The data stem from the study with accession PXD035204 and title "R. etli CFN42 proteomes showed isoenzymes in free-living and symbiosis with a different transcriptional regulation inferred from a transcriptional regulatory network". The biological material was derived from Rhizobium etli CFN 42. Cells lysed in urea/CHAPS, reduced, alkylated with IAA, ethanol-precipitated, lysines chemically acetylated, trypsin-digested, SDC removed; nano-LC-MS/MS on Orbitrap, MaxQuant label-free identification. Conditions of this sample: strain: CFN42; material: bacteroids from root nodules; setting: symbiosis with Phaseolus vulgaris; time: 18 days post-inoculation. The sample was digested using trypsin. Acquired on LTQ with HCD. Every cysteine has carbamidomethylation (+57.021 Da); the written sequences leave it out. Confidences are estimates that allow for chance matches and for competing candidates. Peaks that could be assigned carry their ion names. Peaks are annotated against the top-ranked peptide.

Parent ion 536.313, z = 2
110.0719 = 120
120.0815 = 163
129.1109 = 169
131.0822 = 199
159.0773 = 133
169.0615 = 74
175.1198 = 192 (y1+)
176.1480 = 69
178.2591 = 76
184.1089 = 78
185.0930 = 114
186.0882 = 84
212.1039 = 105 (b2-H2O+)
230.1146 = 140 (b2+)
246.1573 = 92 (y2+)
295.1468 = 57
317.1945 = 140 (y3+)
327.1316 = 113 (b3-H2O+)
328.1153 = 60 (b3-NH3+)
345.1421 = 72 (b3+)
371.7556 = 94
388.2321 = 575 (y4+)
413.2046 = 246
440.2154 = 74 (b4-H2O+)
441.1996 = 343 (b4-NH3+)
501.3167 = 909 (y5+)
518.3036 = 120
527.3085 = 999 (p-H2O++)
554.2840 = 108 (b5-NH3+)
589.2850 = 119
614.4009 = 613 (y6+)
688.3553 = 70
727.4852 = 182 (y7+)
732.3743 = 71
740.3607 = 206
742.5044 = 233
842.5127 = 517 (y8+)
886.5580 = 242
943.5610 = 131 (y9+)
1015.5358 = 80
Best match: QTDLLIAAAR
ID confidence: 99%
Formula: C46H82N14O15; Matched intensity: 66%; Source protein: 2-dehydro-3-deoxyphosphooctonate aldolase (kdsA, Q2K8X0); Location: 128-137; Measured neutral mass: 1070.611 Da